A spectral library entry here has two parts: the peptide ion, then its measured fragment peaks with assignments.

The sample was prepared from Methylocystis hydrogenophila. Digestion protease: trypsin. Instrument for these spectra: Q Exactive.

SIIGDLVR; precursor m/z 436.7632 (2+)
{69.0707, 1%}; {69.2554, 1%}; {70.0658, 3%}
{72.0815, 2%} [Imm-V]; {86.0970, 51%} [Imm-L/I]; {87.0558, 3%}
{105.0663, 1%}; {110.0717, 1%}; {120.0810, 2%}
{128.1071, 3%}; {129.1025, 1%}; {147.1127, 1%}
{158.0925, 1%} [y1-NH3]; {171.1121, 2%} [internal IG]; {173.1284, 100%} [a2]
{175.1189, 7%} [y1]; {185.1653, 1%}; {199.1796, 2%}
{201.1233, 27%} [b2]; {257.1607, 1%} [y2-NH3]; {286.1395, 3%} [internal IGD]
{314.2084, 1%} [b3]; {336.7056, 3%} [y6^2]; {385.2058, 1%} [internal GDLV]
{387.2706, 11%} [y3]; {399.2247, 1%} [internal IIGD]; {502.2983, 4%} [y4]
{559.3195, 36%} [y5]; {672.4037, 54%} [y6]
Est. probability: 99%

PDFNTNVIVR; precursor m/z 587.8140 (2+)
{84.0450, 7%}; {84.0814, 9%}; {86.0971, 62%} [Imm-L/I]
{101.0715, 4%}; {102.0552, 7%}; {104.0533, 5%}
{110.0716, 13%}; {120.0811, 39%} [Imm-F]; {129.1026, 14%}
{130.0865, 5%}; {136.0757, 17%}; {141.1024, 7%}
{143.1184, 5%}; {147.1129, 9%}; {155.0817, 5%}
{158.0930, 5%} [y1-NH3]; {159.0918, 4%}; {167.0814, 7%}
{169.1335, 5%}; {173.0922, 24%}; {175.1191, 39%} [y1]
{185.0922, 47%} [a2]; {197.1287, 6%}; {199.1805, 8%}
{200.1033, 6%}; {201.0870, 13%}; {201.1238, 5%}
{213.0870, 100%} [b2]; {235.1071, 8%}; {244.1295, 4%}
{256.1653, 13%}; {257.1647, 5%}; {274.1869, 13%} [y2]
{283.1438, 6%}; {316.1675, 7%}; {332.1608, 5%} [a3]
{359.1951, 7%}; {360.1550, 15%} [b3]; {387.2726, 20%} [y3]
{474.2011, 7%} [b4]; {486.3376, 10%} [y4]; {523.2987, 22%}
{549.2641, 5%}; {570.2980, 4%}; {578.8090, 6%} [parent-H2O^2]
{579.3072, 7%} [parent-NH3^2]; {599.3300, 4%}; {600.3849, 22%} [y5]
{648.3289, 8%}; {701.4297, 38%} [y6]; {748.3976, 5%}
{760.3755, 4%}; {788.3629, 5%} [b7]; {798.4415, 9%} [y7-NH3]
{804.4218, 14%}; {805.4230, 25%}; {815.4732, 53%} [y7]
{826.4424, 4%}; {917.5057, 4%}; {918.5161, 8%}
{945.5189, 8%} [y8-NH3]; {962.5418, 60%} [y8]; {1060.5490, 9%} [y9-NH3]
{1077.5698, 68%} [y9]
Est. probability: 99%

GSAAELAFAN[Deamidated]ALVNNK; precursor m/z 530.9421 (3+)
{110.0717, 5%}; {117.0661, 10%} [a2]; {120.0810, 100%} [Imm-F]
{129.1024, 17%} [y1-H2O]; {136.0757, 6%}; {143.0815, 10%} [internal AA]
{145.0608, 11%} [b2]; {147.1130, 8%} [y1]; {153.0658, 5%}
{157.1334, 8%} [internal LA-CO]; {159.0767, 10%} [internal SA]; {185.1292, 10%} [internal LA]
{185.1647, 13%}; {187.0716, 13%} [internal AN[Deamidated]]; {191.1180, 17%} [internal AF-CO]
{198.0875, 23%} [b3-H2O]; {199.1799, 5%}; {201.0868, 12%} [internal AE]
{214.1189, 6%} [internal VN]; {215.1393, 8%} [internal EL-CO]; {216.0981, 11%} [b3]
{219.1126, 14%} [internal AF]; {243.1327, 6%} [internal EL]; {244.1295, 7%} [y2-NH3]
{258.1086, 5%} [internal AN[Deamidated]A]; {261.1558, 20%} [y2]; {272.1244, 11%} [internal AAE]
{287.1351, 7%} [b4]; {300.1549, 8%} [internal N[Deamidated]AL]; {314.1713, 11%} [internal AEL]
{334.1391, 8%} [internal FAN[Deamidated]]; {341.1455, 10%}; {358.1722, 12%} [y3-NH3]
{375.1985, 42%} [y3]; {385.2087, 8%} [internal AAEL]; {398.1678, 6%} [b5-H2O]
{405.1747, 6%} [internal AFAN[Deamidated]]; {416.1754, 7%} [b5]; {422.2054, 6%}
{457.2433, 6%} [y4-NH3]; {474.2672, 60%} [y4]; {476.2321, 7%}
{487.2097, 6%}; {511.2529, 8%} [b6-H2O]; {529.2626, 6%} [b6]
{572.3030, 5%} [a7]; {575.7936, 5%}; {582.2874, 12%} [b7-H2O]
{587.3517, 32%} [y5]; {589.3182, 6%}; {593.3422, 5%}
{600.2986, 16%} [b7]; {658.3890, 22%} [y6]; {660.3546, 5%}
{690.8386, 8%}; {729.3629, 6%} [b8-H2O]; {730.3939, 9%}
{747.3664, 8%} [b8]; {773.4153, 33%} [y7]; {775.4050, 5%}
{844.4518, 21%} [y8]; {916.4764, 7%}; {991.5182, 12%} [y9]
{1062.5569, 7%} [y10]
Est. probability: 99%

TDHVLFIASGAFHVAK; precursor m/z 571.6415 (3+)
{120.0810, 42%} [Imm-F]; {129.1024, 8%} [y1-H2O]; {130.0865, 7%} [y1-NH3]
{147.1126, 8%} [y1]; {157.1337, 7%}; {171.1126, 29%}
{175.1190, 9%}; {183.1492, 36%}; {185.1287, 7%}
{199.1076, 28%}; {199.1808, 7%}; {209.1403, 7%}
{211.1440, 27%}; {213.1602, 6%}; {218.1502, 9%} [y2]
{227.1756, 9%}; {233.1649, 8%}; {237.1350, 12%}
{294.1812, 10%}; {312.1917, 43%}; {317.2185, 7%} [y3]
{324.2278, 17%}; {333.1885, 7%}; {341.2184, 6%}
{343.1873, 6%}; {354.1404, 22%} [b3]; {365.2055, 7%} [y7^2]
{397.2824, 9%}; {399.7287, 7%}; {404.2257, 12%}
{407.2646, 6%}; {408.7216, 19%} [y8^2]; {413.1930, 6%} [internal GAFH]
{423.2967, 7%}; {425.2751, 33%}; {453.2089, 24%} [b4]
{454.2782, 14%} [y4]; {500.2239, 11%}; {505.2728, 40%}
{512.2625, 11%} [b10-H2O^2]; {520.8265, 16%}; {524.3444, 12%}
{566.2938, 44%} [b5]; {599.2939, 17%}; {600.2811, 7%}
{601.3475, 15%} [y5]; {618.3571, 85%}; {670.3311, 17%}
{672.3886, 8%} [y6]; {685.3657, 11%} [a6]; {695.3513, 6%} [b6-H2O]
{713.3610, 81%} [b6]; {717.4252, 97%}; {729.4047, 29%} [y7]
{761.3932, 17%}; {784.4000, 6%}; {816.4359, 48%} [y8]
{826.4459, 25%} [b7]; {830.5090, 100%}; {869.4664, 7%} [y9-H2O]
{887.4729, 40%} [y9]; {897.4821, 6%} [b8]; {933.4789, 16%}
{943.5923, 36%}
Est. probability: 99%